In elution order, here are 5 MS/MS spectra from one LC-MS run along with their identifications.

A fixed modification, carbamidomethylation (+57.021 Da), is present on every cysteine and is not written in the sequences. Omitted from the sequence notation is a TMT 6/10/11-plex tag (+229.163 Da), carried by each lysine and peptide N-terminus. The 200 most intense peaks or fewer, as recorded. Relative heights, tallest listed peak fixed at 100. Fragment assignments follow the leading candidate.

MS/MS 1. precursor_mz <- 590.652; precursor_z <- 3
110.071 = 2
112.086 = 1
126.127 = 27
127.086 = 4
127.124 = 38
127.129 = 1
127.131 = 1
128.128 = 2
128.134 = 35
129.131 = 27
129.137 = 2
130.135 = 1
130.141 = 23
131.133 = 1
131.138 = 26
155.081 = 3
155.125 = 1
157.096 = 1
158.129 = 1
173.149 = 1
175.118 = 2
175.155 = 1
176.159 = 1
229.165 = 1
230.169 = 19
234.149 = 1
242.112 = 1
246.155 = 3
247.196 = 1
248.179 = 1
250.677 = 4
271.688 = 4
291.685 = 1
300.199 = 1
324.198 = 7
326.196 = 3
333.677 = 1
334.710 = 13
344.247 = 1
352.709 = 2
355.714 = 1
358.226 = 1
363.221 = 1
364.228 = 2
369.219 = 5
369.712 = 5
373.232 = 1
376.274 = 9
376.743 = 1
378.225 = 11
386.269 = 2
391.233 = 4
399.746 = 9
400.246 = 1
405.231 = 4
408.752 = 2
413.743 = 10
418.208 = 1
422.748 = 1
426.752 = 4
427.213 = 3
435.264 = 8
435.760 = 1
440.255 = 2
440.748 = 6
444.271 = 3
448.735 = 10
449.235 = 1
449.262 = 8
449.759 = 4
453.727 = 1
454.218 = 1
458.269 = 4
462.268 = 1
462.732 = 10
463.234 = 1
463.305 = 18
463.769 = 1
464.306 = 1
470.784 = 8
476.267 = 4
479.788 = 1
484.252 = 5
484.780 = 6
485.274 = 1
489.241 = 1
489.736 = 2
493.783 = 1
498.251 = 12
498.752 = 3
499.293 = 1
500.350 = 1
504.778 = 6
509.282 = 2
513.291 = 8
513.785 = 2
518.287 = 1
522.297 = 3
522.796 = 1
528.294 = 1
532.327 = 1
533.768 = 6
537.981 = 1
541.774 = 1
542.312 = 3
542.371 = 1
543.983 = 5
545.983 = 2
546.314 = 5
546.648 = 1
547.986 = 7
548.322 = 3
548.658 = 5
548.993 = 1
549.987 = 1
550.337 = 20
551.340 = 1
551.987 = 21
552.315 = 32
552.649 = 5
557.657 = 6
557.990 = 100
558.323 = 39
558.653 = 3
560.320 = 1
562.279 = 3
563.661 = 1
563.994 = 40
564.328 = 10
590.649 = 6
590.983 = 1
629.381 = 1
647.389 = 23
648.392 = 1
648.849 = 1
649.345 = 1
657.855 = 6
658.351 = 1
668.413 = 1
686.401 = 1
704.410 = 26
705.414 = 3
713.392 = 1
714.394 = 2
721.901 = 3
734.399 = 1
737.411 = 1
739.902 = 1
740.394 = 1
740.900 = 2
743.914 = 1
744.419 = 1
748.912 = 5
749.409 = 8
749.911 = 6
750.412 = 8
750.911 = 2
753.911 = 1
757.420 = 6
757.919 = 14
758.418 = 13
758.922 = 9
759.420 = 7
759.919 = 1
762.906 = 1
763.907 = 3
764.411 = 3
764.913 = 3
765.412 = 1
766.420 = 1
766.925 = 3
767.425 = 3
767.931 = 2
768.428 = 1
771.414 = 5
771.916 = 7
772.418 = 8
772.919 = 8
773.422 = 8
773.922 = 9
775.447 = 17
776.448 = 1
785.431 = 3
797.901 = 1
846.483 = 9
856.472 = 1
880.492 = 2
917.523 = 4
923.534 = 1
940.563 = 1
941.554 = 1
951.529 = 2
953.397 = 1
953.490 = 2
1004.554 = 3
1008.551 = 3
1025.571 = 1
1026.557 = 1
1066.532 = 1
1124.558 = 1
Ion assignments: prec-H3PO4+++ (557.990), prec-H3PO4+++ isotope (558.323), reporter (127.124), reporter (128.134), reporter (129.131), reporter (126.127), reporter (131.138), y(5) (704.410), reporter (130.141), y(4) (647.389), y(3) (550.337), whole tag (230.169), y(2) (463.305), y(6) (775.447), b(4)-H3PO4++ (334.710), b(7)++ (498.251), b(5)-H3PO4++ (378.225), b(6)-H3PO4++ (413.743), b(6)++ (462.732), y(7) (846.483), y(1) (376.274), b(7)-H3PO4++ (449.262), b(9)-H3PO4++ (513.291), y(4)++ (324.198), prec+++ (590.649), b(8)-H3PO4++ (484.780), b(8)++ (533.768), b(2)++ (271.688), y(8) (917.523), internal GP-CO (127.086), prec-H3PO4+++ 2nd isotope (558.653), b(9)++ (562.279), b(7)++ isotope (498.752), y(5) isotope (705.414), y(9) (1004.554), internal GP (155.081), b(5)++ (427.213), b(7)-NH3++ (489.736), b(1) (386.269), y(5)++ (352.709), reporter (129.137), reporter (128.128), b(5)-H2O++ (418.208), reporter (127.129), y(6) isotope (776.448), b(6)-NH3++ (454.218), y(4) isotope (648.392), b(3)-NH3++ (291.685), prec+++ isotope (590.983), reporter (130.135), y(3)-H2O (532.327), internal GPS (242.112), y(5)-H2O (686.401), b(12)-H3PO4++ isotope (649.345), reporter (127.131), b(6)-H2O++ (453.727), b(9)-H3PO4 (1025.571), Imm-R-NH3 (112.086), reporter (131.133), b(6)++ isotope (463.234), y(3) isotope (551.340), b(8) (1066.532), b(4)-H3PO4 (668.413), y(2) isotope (464.306), y(4)-H2O (629.381), b(2) (542.371), b(3)++ (300.199), b(7)-H2O++ (489.241), b(12)-H3PO4++ (648.849)
Peptide: RRGS(+79.97)SAAAGPSSK, probability 0.98
Matched intensity: 56%; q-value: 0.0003; Measured neutral mass: 1768.934 Da

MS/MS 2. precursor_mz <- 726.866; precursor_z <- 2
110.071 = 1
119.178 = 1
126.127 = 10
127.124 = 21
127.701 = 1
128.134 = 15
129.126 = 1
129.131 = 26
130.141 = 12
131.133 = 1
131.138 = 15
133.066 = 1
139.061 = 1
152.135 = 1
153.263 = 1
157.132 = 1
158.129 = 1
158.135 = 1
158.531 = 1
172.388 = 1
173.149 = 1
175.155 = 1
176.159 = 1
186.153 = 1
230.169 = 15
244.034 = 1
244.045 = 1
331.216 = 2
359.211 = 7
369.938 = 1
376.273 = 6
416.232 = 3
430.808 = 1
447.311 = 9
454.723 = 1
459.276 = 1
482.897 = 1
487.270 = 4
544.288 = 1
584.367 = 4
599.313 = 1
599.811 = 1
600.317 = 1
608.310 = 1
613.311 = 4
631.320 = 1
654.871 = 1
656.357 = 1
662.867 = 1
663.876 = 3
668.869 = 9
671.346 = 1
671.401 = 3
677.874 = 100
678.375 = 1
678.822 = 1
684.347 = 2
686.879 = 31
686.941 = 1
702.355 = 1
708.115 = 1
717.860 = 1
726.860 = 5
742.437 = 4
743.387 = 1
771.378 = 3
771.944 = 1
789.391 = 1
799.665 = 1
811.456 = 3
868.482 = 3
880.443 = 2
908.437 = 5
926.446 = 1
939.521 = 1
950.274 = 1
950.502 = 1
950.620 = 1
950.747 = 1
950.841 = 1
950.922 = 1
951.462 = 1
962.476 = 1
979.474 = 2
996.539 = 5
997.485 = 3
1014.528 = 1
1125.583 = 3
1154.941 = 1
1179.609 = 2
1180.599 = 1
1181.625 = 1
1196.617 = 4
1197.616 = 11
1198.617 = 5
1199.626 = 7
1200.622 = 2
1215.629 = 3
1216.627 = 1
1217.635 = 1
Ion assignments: prec-H3PO4++ (677.874), reporter (129.131), reporter (127.124), whole tag (230.169), reporter (128.134), reporter (131.138), reporter (130.141), reporter (126.127), y(2) (447.311), b(1) (359.211), y(1) (376.273), b(8)-H3PO4 (908.437), prec++ (726.860), y(9)-H3PO4 (996.539), b(5)-H3PO4 (613.311), y(5) (742.437), y(3) (584.367), b(3) (487.270), b(7)-H3PO4 (771.378), y(4) (671.401), y(6)-H3PO4 (811.456), b(2) (416.232), y(7)-H3PO4 (868.482), b(9)-H3PO4 (979.474), a(1) (331.216), b(6)-H3PO4 (684.347), b(4) (544.288), Imm-H (110.071), a(3) (459.276), reporter (129.126), prec-H2O++ (717.860), y(8)-H3PO4 (939.521), reporter (131.133), prec-H3PO4++ isotope (678.375), b(8)-H3PO4++ (454.723)
Peptide: EGAGS(+79.97)ASHAK, probability 0.98
Matched intensity: 71%; Measured neutral mass: 1451.717 Da

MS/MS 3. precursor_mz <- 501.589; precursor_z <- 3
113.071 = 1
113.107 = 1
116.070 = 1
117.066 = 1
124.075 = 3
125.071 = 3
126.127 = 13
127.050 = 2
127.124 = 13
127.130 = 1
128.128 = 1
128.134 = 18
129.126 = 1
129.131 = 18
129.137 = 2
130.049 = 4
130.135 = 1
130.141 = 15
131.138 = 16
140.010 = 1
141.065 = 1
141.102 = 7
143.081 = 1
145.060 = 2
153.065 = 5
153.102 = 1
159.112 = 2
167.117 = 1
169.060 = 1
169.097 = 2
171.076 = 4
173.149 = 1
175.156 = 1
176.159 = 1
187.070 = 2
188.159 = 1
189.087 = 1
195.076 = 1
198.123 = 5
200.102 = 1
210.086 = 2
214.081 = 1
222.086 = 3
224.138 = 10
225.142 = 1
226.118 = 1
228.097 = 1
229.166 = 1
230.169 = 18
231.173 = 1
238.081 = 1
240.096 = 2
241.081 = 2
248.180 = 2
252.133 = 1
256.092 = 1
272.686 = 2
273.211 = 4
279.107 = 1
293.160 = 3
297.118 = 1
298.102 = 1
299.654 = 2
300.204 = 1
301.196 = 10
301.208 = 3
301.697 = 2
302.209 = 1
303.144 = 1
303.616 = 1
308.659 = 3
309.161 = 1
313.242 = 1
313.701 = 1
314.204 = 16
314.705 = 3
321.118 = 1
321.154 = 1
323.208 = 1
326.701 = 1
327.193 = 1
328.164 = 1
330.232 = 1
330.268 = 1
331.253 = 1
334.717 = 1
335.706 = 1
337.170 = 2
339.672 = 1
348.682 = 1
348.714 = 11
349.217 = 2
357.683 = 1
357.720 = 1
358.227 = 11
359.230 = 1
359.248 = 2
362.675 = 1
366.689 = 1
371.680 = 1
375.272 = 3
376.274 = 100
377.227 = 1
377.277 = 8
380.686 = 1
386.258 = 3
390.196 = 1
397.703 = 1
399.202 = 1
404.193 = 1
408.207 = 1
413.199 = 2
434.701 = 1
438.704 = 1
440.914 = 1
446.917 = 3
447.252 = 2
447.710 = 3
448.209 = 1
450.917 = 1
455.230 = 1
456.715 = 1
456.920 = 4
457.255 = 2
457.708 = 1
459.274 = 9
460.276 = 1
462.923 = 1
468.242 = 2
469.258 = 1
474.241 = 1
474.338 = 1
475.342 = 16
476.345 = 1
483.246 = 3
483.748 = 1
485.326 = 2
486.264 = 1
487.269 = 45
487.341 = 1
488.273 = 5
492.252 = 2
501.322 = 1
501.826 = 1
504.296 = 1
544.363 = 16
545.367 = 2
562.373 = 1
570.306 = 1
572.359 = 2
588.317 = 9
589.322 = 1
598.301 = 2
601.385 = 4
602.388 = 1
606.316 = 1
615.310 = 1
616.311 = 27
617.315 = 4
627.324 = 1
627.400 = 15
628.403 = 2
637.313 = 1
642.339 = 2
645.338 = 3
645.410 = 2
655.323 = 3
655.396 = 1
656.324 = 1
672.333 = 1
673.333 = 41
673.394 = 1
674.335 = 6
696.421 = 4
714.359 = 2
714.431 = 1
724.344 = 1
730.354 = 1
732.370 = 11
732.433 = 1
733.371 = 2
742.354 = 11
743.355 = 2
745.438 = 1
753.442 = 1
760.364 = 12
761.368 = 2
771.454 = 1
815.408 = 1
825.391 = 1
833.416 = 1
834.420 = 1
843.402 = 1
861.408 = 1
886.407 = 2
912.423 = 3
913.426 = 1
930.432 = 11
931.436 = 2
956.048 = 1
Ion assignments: y(1) (376.274), b(3) (487.269), b(5) (673.333), b(4) (616.311), reporter (129.131), reporter (128.134), whole tag (230.169), reporter (131.138), y(2) (475.342), y(3)-H3PO4 (544.363), reporter (130.141), reporter (126.127), reporter (127.124), b(6) (760.364), b(2) (358.227), a(6) (732.370), b(8)-H3PO4 (930.432), b(6)-H2O (742.354), a(3) (459.274), a(4) (588.317), y(1) isotope (377.277), b(5) isotope (674.335), b(3) isotope (488.273), b(4) isotope (617.315), a(1) (273.211), internal ST-H2O (171.076), b(5)-H2O (655.323), a(5) (645.338), b(1) (301.208), internal GS-H2O (127.050), internal GS (145.060), y(4)-H3PO4 (645.410), a(6) isotope (733.371), y(3)-H3PO4 isotope (545.367), y(1)-NH3 (359.248), b(4)-H2O (598.301), b(8)-H3PO4 isotope (931.436), b(6) isotope (761.368), b(6)-H2O isotope (743.355), y(3) (642.339), reporter (129.137), y(3)-H3PO4++ (272.686), internal GE (187.070), internal GE-H2O (169.060), b(3)-H2O (469.258), y(2) isotope (476.345), internal GS-CO (117.066), a(7) (833.416), a(2) (330.232), b(7)-H2O (843.402), reporter (127.130), a(4) isotope (589.322), reporter (128.128), reporter (130.135), whole tag isotope (231.173), b(1) isotope (302.209), b(5)-H2O isotope (656.324), a(3) isotope (460.276), internal ST (189.087), a(7) isotope (834.420), b(2) isotope (359.230), reporter (129.126), y(4)-H3PO4++ (323.208), b(7) (861.408)
Peptide: AGEEGSTS(+79.97)VK, probability 0.98
Matched intensity: 69%; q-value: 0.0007; Measured neutral mass: 1501.745 Da

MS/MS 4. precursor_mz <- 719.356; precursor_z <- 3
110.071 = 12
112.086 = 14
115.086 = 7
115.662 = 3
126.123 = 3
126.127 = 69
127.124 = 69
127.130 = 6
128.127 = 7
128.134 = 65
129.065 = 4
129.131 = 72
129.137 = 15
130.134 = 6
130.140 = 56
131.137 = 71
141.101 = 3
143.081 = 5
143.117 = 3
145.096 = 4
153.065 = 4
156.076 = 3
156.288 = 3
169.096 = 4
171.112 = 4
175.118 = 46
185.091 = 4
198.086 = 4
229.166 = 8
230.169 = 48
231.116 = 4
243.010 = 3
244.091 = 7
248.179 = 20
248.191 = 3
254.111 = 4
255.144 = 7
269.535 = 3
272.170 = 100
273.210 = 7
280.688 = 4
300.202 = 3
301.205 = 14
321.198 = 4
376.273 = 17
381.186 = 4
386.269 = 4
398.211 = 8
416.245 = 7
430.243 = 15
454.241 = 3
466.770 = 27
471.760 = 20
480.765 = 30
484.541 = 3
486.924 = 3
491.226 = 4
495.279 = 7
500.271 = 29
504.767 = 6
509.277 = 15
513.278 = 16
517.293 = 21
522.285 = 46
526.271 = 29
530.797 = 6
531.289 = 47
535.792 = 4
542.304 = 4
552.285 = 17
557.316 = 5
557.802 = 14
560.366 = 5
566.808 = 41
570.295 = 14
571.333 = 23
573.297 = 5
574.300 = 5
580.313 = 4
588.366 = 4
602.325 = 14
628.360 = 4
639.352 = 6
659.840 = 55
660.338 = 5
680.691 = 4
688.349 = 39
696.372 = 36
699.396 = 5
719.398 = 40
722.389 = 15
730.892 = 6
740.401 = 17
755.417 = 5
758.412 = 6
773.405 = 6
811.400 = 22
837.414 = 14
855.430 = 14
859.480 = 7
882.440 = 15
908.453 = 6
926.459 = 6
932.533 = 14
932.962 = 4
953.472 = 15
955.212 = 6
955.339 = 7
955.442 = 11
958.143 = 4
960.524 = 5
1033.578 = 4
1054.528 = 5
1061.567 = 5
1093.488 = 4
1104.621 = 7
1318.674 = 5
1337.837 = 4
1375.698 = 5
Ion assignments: y(2) (272.170), reporter (129.131), reporter (131.137), reporter (126.127), reporter (127.124), reporter (128.134), reporter (130.140), b(11)++ (659.840), whole tag (230.169), b(8)++ (531.289), y(1) (175.118), b(8)-H2O++ (522.285), b(9)++ (566.808), b(12)++ (688.349), b(7)++ (480.765), b(3)-NH3 (571.333), b(7)-H2O++ (471.760), y(8)-H3PO4 (740.401), y(5)-H3PO4 (513.278), b(6)++ (430.243), reporter (129.137), Imm-R-NH3 (112.086), y(9)-H3PO4 (855.430), b(9)-H2O++ (557.802), y(6)-H3PO4 (570.295), a(7) (932.533), b(10)++ (602.325), b(6) (859.480), y(2)-NH3 (255.144), internal AA-CO (115.086), internal ADG (244.091), reporter (128.127), b(14)++ (773.405), y(10)-H3PO4 (926.459), reporter (130.134), reporter (127.130), b(5)-NH3 (755.417), b(12) (1375.698), internal AA (143.081), b(11) (1318.674), b(7) (960.524), b(11)++ isotope (660.338), b(8) (1061.567), a(3) (560.366), internal PS (185.091), internal GL (171.112), a(8) (1033.578), b(1) (386.269), b(3) (588.366), internal GA (129.065), reporter (126.123), internal GL-CO (143.117)
Peptide: RTTPSSTTAADGLGATS(+79.97)PR, probability 0.95
Matched intensity: 66%; Measured neutral mass: 2155.046 Da

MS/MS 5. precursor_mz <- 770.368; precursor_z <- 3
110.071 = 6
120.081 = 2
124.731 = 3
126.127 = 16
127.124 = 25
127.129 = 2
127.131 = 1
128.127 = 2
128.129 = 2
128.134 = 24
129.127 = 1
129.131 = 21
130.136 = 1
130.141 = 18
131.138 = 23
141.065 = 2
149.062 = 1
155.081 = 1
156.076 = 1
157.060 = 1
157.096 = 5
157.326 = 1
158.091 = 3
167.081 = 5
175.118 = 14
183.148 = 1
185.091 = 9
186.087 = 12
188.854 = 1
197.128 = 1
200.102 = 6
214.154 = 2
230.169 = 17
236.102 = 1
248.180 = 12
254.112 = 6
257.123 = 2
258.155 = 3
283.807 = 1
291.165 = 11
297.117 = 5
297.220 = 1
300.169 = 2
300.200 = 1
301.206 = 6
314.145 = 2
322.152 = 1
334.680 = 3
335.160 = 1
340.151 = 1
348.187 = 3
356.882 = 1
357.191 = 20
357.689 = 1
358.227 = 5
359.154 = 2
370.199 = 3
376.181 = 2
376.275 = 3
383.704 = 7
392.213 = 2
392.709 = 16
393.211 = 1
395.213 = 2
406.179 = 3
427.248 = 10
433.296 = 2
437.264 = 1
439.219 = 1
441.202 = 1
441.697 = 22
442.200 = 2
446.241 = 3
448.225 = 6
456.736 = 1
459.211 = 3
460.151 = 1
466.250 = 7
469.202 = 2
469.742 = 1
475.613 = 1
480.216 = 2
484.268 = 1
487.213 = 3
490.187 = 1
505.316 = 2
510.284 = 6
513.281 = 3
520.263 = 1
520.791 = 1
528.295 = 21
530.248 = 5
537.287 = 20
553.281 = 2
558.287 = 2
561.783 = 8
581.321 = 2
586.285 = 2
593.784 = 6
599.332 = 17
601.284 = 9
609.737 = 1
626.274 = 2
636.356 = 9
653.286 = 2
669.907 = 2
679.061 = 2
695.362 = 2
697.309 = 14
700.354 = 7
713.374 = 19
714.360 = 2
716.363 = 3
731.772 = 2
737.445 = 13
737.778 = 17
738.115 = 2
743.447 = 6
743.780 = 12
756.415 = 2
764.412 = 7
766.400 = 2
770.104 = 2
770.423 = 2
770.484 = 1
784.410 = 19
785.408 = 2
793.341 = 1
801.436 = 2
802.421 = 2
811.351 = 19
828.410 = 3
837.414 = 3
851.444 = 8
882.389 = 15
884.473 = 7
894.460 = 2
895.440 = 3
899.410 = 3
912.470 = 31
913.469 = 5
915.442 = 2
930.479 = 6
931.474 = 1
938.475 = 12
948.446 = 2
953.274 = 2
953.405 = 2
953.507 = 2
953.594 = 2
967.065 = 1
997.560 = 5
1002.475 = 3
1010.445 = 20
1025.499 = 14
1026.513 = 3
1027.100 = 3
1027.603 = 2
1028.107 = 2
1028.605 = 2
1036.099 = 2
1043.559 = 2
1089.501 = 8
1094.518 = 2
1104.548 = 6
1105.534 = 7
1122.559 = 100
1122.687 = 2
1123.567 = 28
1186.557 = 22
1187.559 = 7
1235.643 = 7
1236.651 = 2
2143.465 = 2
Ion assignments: y(11)-CH4SO (1122.559), b(8)-H3PO4 (912.470), y(11)-CH4SO isotope (1123.567), reporter (127.124), reporter (128.134), reporter (131.138), y(11) (1186.557), b(4)-H3PO4 (528.295), reporter (129.131), b(8) (1010.445), y(5)-CH4SO (537.287), b(6)-H3PO4 (713.374), b(7)-H3PO4 (784.410), b(6) (811.351), reporter (130.141), b(5)-H3PO4 (599.332), whole tag (230.169), reporter (126.127), b(7) (882.389), y(1) (175.118), b(5) (697.309), y(9)-CH4SO (938.475), b(3)-H3PO4 (427.248), y(5) (601.284), y(6)-CH4SO (636.356), y(10) (1089.501), y(11)-CH4SO++ (561.783), y(8)-CH4SO (851.444), y(12)-CH4SO (1235.643), y(4)-CH4SO (466.250), y(7)-CH4SO (764.412), y(6) (700.354), y(11) isotope (1187.559), Imm-H (110.071), b(1) (301.206), y(11)++ (593.784), b(8)-H3PO4 isotope (913.469), y(4) (530.248), b(2) (358.227), y(7) (828.410), internal PSSSQ (487.213), y(2)-CH4SO (258.155), y(9) (1002.475), y(3) (459.211), y(1)-NH3 (158.091), y(3)-CH4SO (395.213), internal NAQ (314.145), b(4) (626.274), b(7)-H3PO4 isotope (785.408), reporter (128.127), y(12)-CH4SO isotope (1236.651), reporter (127.129), y(8) (915.442), internal ANA (257.123), reporter (128.129), internal PSSS (359.154), reporter (130.136), y(2) (322.152), y(3)-H2O (441.202), b(6)-H2O (793.341), reporter (127.131), reporter (129.127)
Peptide: AGS(+79.97)TANAQLPSSSQVAAHM(+15.99)R, probability 0.90 or AGST(+79.97)ANAQLPSSSQVAAHM(+15.99)R, probability 0.10
Matched intensity: 63%; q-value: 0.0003; Measured neutral mass: 2308.082 Da

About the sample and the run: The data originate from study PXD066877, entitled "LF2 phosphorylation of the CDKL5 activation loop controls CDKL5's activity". Material from Chlamydomonas reinhardtii was analysed. Peptides were generated by digestion with trypsin. The spectra were recorded with HCD fragmentation.